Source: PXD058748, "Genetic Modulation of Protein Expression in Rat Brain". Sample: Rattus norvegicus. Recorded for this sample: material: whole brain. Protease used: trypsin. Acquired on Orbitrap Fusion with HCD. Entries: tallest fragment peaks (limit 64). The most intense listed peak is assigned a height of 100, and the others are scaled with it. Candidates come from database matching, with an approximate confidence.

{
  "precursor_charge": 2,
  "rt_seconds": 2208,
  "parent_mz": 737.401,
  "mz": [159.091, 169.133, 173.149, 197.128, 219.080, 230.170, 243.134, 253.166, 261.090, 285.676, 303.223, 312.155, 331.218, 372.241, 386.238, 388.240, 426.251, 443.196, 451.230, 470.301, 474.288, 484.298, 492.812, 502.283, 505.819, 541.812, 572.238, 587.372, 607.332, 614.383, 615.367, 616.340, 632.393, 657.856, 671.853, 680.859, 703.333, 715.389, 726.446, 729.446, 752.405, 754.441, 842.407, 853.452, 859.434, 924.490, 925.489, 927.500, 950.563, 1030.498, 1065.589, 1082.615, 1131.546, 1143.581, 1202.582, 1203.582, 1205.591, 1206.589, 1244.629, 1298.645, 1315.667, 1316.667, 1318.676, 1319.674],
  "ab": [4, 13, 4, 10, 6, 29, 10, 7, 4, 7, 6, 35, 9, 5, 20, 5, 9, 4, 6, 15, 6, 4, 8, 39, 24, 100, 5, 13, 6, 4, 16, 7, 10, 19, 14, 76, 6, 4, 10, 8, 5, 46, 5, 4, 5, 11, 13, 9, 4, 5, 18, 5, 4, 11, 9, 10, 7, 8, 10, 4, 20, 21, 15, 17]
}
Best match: (tmt)-TGNIRPVDMEI
P(correct): 99%
Lower-ranked matches: none found
Mods: a TMT 6/10/11-plex tag on the N-terminus; Theoretical neutral mass: 1472.7860 Da; Explained intensity: 54%; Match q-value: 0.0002; Protein: Growth arrest-specific protein 7 (Gas7, O55148); Position in protein: 412-422; Measured neutral mass: 1472.787 Da; Stretches of unproven order: P6-V7
Fragment assignments:
| m/z | ion |
|---|---|
| 541.81 | b8++ |
| 754.44 | b5-NH3 |
| 502.28 | b3 |
| 312.16 | PVD internal |
| 230.17 | cleaved tag |
| 386.24 | b5++ |
| 1065.59 | b8-NH3 |
| 615.37 | b4 |
| 671.85 | b10++ |
| 169.13 | PV-CO internal |
| 587.37 | a4 |
| 1143.58 | y10 |
| 243.13 | y2-H2O |
| 197.13 | PV internal |
| 331.22 | b1 |
| 426.25 | b6-NH3++ |
| 474.29 | a3 |
| 607.33 | b9++ |
| 703.33 | y6 |
| 303.22 | a1 |
| 388.24 | b2 |
| 842.41 | y7-NH3 |
| 1082.62 | b8 |
| 572.24 | PVDME internal |
| 859.43 | y7 |
| 443.20 | PVDM internal |
| 950.56 | b7-NH3 |
| 484.30 | b7++ |
| 261.09 | ME internal |